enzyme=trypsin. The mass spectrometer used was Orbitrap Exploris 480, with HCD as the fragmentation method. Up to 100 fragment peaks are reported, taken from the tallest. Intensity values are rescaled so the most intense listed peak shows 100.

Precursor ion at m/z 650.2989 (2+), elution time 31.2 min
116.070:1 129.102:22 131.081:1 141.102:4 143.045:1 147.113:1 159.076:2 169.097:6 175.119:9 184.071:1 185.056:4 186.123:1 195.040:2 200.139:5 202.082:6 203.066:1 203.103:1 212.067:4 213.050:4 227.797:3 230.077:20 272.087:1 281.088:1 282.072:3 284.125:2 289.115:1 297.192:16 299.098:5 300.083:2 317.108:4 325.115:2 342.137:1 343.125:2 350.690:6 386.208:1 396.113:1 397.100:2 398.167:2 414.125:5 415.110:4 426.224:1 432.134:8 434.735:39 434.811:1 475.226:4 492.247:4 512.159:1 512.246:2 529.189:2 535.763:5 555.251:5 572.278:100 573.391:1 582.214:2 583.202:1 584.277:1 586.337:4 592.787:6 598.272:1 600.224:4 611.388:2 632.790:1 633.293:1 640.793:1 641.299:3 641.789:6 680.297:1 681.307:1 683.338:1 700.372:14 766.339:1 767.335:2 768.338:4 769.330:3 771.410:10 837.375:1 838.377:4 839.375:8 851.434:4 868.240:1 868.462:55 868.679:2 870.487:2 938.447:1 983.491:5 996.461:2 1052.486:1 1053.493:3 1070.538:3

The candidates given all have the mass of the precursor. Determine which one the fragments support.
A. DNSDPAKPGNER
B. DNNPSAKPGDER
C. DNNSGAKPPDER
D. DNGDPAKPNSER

Answer: A

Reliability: 99%
Interpreted peaks: 141.102 (int(PA-CO)), 169.097 (int(PA)), 175.119 (y1), 185.056 (int(SD-H2O)), 200.139 (int(AK)), 202.082 (a2), 203.066 (int(SD)), 212.067 (b2-H2O), 213.050 (b2-NH3), 230.077 (b2), 284.125 (int(DPA)), 289.115 (a3), 297.192 (int(PAK)), 299.098 (b3-H2O), 300.083 (b3-NH3), 317.108 (b3), 350.690 (y6++), 386.208 (y7++), 398.167 (int(PGNE)), 414.125 (b4-H2O), 415.110 (b4-NH3), 426.224 (y8-NH3++), 432.134 (b4), 434.735 (y8++), 475.226 (y4), 492.247 (y9++), 512.159 (b5-NH3), 529.189 (b5), 535.763 (y10++), 555.251 (y5-NH3), 572.278 (y5), 582.214 (b6-H2O), 583.202 (b6-NH3), 584.277 (y11-NH3++), 592.787 (y11++), 600.224 (b6), 641.299 (p-H2O++), 641.789 (p-NH3++), 700.372 (y6), 771.410 (y7), 851.434 (y8-NH3), 868.462 (y8), 983.491 (y9), 1053.493 (y10-NH3)